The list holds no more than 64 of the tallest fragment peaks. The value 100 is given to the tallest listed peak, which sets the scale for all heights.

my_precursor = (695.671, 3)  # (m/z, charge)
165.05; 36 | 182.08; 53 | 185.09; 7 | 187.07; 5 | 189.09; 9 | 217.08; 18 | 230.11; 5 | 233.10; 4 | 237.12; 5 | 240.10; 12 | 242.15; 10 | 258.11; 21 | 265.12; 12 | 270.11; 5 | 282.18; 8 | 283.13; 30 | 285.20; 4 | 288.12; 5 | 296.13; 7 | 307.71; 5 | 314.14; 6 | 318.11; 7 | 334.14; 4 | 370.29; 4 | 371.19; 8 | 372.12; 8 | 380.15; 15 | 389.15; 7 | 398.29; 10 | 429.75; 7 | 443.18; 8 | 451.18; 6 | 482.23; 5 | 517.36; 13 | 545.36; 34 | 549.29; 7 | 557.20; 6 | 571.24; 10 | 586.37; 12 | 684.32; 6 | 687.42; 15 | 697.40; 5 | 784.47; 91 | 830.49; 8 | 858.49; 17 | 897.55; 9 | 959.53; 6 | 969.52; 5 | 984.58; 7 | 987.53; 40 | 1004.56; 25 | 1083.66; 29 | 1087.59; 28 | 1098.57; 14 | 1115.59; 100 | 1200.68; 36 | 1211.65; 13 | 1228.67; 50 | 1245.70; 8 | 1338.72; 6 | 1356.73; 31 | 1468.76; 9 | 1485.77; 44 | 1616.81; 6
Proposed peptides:
* RKLFPSEEQIQEMADTY: 99%
Modified residues: none
Elemental formula: C91H141N23O31S
Monoisotopic mass: 2083.9885 Da
Intensity explained: 73%
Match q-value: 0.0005
Protein: Ribosomal RNA-processing protein 7 homolog (ZC434.4, Q23314)
Organism: Caenorhabditis elegans
Ion assignments:
182.08,y1
283.13,y2
285.20,b2
398.29,b3
545.36,b4
858.49,b7
429.75,b7++
987.53,b8
1115.59,b9
1228.67,b10
1356.73,b11
1485.77,b12
1616.81,b13
265.12,y2-H2O
380.15,y3-H2O
451.18,y4-H2O
969.52,b8-H2O
1098.57,b9-NH3
549.29,b9-H2O++
1211.65,b10-NH3
1338.72,b11-H2O
1468.76,b12-NH3
370.29,a3
517.36,a4
830.49,a7
959.53,a8
1087.59,a9
1200.68,a10
185.09,PS internal
187.07,AD internal
189.09,SE-CO internal
217.08,SE internal
230.11,EQ-CO internal
240.10,EQ-H2O internal
242.15,QI internal
258.11,EQ internal
270.11,ADT-H2O internal
288.12,ADT internal
296.13,PSE-H2O internal
314.14,PSE internal
318.11,MAD internal
371.19,EQI internal
389.15,QEM internal
443.18,PSEE internal
571.24,PSEEQ internal
684.32,PSEEQI internal

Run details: The sample is from Caenorhabditis elegans. Recorded for this sample: strain: syp-4::ha(ie29); gfp::cosa-1(meIs8); genotype: HA-tagged SYP-4, GFP-tagged COSA-1; material: meiotic nuclei from germline; time: young adult (48 hours after L1); medium: peptone-enriched nematode growth medium with E. coli OP50; treatment: bait: anti-HA antibody (SYP-4::HA); extract: anti-HA immunoprecipitation, in-gel digestion. Cleavage enzyme: chymotrypsin.